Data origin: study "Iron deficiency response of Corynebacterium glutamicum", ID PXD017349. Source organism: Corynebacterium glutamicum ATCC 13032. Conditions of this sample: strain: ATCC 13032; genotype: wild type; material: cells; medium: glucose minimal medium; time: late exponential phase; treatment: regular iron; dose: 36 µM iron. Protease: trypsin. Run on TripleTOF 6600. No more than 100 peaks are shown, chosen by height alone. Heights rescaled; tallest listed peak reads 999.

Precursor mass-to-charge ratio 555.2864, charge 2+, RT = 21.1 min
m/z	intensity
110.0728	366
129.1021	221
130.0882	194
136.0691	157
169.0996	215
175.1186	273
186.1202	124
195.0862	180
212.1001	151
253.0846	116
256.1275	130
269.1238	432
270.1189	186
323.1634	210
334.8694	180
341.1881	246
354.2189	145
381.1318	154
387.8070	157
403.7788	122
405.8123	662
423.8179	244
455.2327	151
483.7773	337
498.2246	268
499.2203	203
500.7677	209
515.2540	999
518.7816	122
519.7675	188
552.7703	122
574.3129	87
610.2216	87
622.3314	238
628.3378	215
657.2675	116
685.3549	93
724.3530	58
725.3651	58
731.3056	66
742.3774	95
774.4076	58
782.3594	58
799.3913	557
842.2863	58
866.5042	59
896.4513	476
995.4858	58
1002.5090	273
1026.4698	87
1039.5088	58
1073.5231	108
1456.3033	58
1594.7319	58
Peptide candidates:
1. VNPGNIPGGER (almost certain, 99%)
Elemental formula: C46H76N16O16
Calculated mass: 1108.5625 Da
Precursor error: -3.8 ppm
Share of listed intensity explained: 34%
Bond coverage: 6 of 10
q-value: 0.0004
Protein: DUF6815 domain-containing protein (Cgl0702, Q8NSH3)
Position in protein: 67-77
Organism: Corynebacterium glutamicum
Order taken from the database: V1-N2, P7-E10
Fragment annotation:
175.1186	y1
186.1202	a2
212.1001	PGG internal
269.1238	NPG internal
498.2246	y5-NH3
515.2540	y5
628.3378	y6
742.3774	y7
799.3913	y8
896.4513	y9